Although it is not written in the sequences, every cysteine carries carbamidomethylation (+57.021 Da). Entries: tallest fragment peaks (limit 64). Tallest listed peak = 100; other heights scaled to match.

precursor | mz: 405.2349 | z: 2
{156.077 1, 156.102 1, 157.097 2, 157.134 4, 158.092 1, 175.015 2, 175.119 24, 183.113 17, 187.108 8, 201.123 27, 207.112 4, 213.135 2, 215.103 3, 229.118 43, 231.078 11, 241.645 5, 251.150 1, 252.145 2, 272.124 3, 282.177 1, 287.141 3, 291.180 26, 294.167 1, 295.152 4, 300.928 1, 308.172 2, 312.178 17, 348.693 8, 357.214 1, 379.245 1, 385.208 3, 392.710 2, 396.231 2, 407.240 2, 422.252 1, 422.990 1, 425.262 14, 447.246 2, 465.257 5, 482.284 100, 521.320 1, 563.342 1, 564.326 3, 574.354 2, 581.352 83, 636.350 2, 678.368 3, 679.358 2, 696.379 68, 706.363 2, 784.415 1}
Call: LDVGLHR
Match confidence: firm
Modified residues: none; Elemental formula: C35H60N12O10; Theoretical neutral mass: 808.4555 Da; Share of listed intensity explained: 87%; Cleavages seen: 6 of 6; Specificity: one end was not made by the enzyme
Matched peaks:
- 157.10: internal VG
- 158.09: y1-NH3
- 175.12: y1
- 187.11: internal DV-CO
- 201.12: a2
- 215.10: internal DV
- 229.12: b2
- 241.65: y4++
- 251.15: internal LH
- 272.12: internal DVG
- 291.18: y5++
- 294.17: y2-H2O
- 295.15: y2-NH3
- 308.17: internal GLH
- 312.18: y2
- 348.69: y6++
- 357.21: a4
- 385.21: b4
- 396.23: prec-H2O++
- 407.24: internal VGLH
- 425.26: y3
- 465.26: y4-NH3
- 482.28: y4
- 564.33: y5-NH3
- 581.35: y5
- 678.37: y6-H2O
- 679.36: y6-NH3
- 696.38: y6

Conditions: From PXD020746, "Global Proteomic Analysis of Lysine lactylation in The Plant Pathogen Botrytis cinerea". Proteome-wide survey of lysine lactylation in the necrotrophic plant pathogen Botrytis cinerea. Mycelial proteins from a pooled set of cultures were digested, lactylated peptides were enriched with a pan anti-lactyllysine antibody and identified by LC-MS/MS; there is no comparison between conditions. Experimental condition: organism: Botrytis cinerea; strain: B05.10; material: mycelium; genotype: wild type; medium: YEPD; extract: anti-lactyllysine enriched tryptic peptides. The digestion used trypsin. The instrument in this experiment was Q Exactive HF; ions were fragmented by HCD.